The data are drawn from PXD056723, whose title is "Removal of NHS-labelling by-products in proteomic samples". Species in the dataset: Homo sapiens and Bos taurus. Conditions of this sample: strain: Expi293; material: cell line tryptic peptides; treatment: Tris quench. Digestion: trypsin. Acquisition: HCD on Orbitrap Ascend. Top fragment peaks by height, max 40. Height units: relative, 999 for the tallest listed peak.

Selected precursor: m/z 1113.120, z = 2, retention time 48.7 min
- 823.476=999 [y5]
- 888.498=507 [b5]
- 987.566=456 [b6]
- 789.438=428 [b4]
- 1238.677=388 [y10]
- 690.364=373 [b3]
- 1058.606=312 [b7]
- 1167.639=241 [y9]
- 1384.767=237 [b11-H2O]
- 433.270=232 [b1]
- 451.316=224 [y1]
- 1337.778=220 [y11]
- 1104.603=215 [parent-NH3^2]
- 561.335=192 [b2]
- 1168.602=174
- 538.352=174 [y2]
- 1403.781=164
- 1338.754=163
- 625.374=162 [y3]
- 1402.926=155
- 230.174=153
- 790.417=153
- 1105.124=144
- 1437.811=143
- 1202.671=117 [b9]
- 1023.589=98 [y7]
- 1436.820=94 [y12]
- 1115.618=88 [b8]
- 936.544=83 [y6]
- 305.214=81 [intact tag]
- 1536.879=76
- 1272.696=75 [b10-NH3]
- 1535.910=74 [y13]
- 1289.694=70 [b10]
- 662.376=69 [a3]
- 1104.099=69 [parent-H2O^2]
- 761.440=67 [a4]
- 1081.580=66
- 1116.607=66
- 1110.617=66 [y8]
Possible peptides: {"(+304.21)-QQEVVVAGSSLPTSSK(+304.21)": "near certain"}
Mods: a TMTpro tag on the N-terminus and a TMTpro tag on K16 | Chemical formula: C84[13C]14H167N21[15N]4O32 | Explained intensity: 81% | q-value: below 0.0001 | Source protein: Golgi resident protein GCP60 (ACBD3, Q9H3P7) | Position in protein: 307-322 | Organism: Homo sapiens | Residues the ladder does not order: P12-T13